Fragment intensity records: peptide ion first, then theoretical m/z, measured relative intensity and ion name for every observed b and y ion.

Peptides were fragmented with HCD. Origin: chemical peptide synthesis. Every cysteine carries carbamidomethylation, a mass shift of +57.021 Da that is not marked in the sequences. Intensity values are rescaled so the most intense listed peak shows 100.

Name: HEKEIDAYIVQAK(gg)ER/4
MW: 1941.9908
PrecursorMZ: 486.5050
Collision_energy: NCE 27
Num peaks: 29
175.12 8 y1
267.11 3 b2
273.65 3 y3 2+
304.16 22 y2
309.17 7 y4 2+
319.17 4 b5 2+
373.20 6 y5 2+
376.68 6 b6 2+
400.21 2 b10 3+
412.20 6 b7 2+
422.74 3 y6 2+
436.23 1 y10 3+
479.28 1 y7 2+
493.73 85 b8 2+
524.25 3 b4
546.30 44 y3
550.27 96 b9 2+
599.81 20 b10 2+
617.34 100 y4
637.33 5 b5
663.84 5 b11 2+
699.36 3 b12 2+
745.40 61 y5
752.36 6 b6
823.39 5 b7
844.46 7 y6
986.46 22 b8
1099.54 6 b9
1198.61 1 b10

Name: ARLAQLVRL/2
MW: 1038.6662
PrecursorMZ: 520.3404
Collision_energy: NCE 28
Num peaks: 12
132.10 17 y1
228.15 25 b2
288.20 8 y2
387.27 17 y3
454.79 92 b8 2+
500.36 8 y4
540.33 25 b5
628.41 25 y5
653.41 42 b6
699.45 50 y6
752.48 50 b7
812.54 100 y7

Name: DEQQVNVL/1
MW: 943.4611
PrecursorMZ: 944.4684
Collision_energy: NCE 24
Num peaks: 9
245.08 3 b2
373.14 6 b3
444.28 2 y4
501.19 30 b4
572.34 4 y5
600.26 50 b5
700.40 4 y6
714.31 20 b6
813.37 100 b7